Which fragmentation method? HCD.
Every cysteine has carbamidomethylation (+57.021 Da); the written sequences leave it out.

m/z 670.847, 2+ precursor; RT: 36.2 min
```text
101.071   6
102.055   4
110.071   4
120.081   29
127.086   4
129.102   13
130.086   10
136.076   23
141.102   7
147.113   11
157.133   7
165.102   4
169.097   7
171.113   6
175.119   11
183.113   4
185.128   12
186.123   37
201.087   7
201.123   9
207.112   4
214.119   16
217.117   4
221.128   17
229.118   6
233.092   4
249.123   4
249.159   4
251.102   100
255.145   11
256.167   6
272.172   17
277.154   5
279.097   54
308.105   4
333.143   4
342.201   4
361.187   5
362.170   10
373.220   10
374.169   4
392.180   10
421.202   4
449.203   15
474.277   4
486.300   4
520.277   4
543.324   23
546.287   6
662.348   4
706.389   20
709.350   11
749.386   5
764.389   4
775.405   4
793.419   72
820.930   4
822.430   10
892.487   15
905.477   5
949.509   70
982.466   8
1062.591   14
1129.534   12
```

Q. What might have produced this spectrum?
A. DYLGVSYGLTPR
Posterior probability: 99%

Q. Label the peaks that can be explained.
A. Imm-Y at 136.076; int. LG at 171.113; y1+ at 175.119; int. YL-CO at 249.159; a2+ at 251.102; y2-NH3+ at 255.145; y2+ at 272.172; int. YL at 277.154; b2+ at 279.097; y3+ at 373.220; b3-H2O+ at 374.169; b3+ at 392.180; b4+ at 449.203; y4+ at 486.300; y5+ at 543.324; y6+ at 706.389; y7-H2O+ at 775.405; y7+ at 793.419; y8+ at 892.487; y9+ at 949.509; y10+ at 1062.591
Further peaks fit a co-eluting peptide: NVFCLYGNVEK [z=2] - y1+ at 147.113; b2+ at 214.119; b3+ at 361.187; y5+ at 546.287; y6+ at 709.350; y7+ at 822.430; y8+ at 982.466; y9+ at 1129.534